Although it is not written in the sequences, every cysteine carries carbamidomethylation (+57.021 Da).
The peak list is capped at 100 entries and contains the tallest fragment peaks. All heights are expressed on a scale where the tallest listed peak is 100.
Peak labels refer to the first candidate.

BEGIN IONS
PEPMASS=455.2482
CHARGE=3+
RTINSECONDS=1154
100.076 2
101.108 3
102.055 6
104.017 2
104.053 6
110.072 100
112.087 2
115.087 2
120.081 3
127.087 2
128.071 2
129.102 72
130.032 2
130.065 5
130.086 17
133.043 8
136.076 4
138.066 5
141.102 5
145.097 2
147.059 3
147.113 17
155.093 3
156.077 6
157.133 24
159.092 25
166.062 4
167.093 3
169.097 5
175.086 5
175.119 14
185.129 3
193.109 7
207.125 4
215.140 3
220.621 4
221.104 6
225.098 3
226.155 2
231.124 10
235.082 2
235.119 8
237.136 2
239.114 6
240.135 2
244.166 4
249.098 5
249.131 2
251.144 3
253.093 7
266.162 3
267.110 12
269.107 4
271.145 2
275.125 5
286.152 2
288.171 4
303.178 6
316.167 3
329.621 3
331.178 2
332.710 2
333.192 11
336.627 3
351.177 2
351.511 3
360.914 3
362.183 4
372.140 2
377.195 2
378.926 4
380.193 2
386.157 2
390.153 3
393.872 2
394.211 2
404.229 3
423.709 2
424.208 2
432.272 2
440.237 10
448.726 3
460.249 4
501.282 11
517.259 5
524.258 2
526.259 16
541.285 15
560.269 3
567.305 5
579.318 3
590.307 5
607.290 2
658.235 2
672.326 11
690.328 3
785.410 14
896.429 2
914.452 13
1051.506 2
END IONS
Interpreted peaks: immonium K 101.108, immonium E 102.055, immonium M 104.053, immonium H 110.072, immonium R-NH3 112.087, a2+ 157.133, y1+ 175.119, b2+ 185.129, y3++ 220.621, y4++ 271.145, y2-NH3+ 286.152, y2+ 303.178, y8+++ 351.177, y8+++ iso1 351.511, internal HEL-H2O 362.183, internal HEL 380.193, y9+++ 393.872, b4-H2O+ 432.272, y3+ 440.237, y7-H2O++ 448.726, y8-H2O++ 517.259, y4-NH3+ 524.258, y8++ 526.259, y4+ 541.285, y9++ 590.307, y5+ 672.326, y6+ 785.410, y7+ 914.452, y8+ 1051.506
Candidates:
- AIKHELMTHQR - very high
PTMs: none
Chemical formula: C58H98N20O16S
Monoisotopic mass: 1362.7190 Da
Error: +2.7 ppm
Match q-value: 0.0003
Source protein: ADF-H domain-containing protein (M514_00003, A0A085NTQ2)
Residues: 1138-1148
Organism: Trichuris suis
Precursor neutral mass: 1362.723 Da
Stretches of unproven order: A1-I2

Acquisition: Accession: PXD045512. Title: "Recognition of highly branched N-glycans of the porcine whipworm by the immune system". The sample analysed here came from Trichuris suis. The study characterises N-glycans of the porcine whipworm Trichuris suis and tests their recognition by lectins, C-reactive protein and infected pig sera using a natural glycan microarray. The deposited LC-MS/MS run is a proteomic identification of a selected SDS-PAGE gel band from worm material. Digestion enzyme: trypsin. The instrument in this experiment was Q Exactive.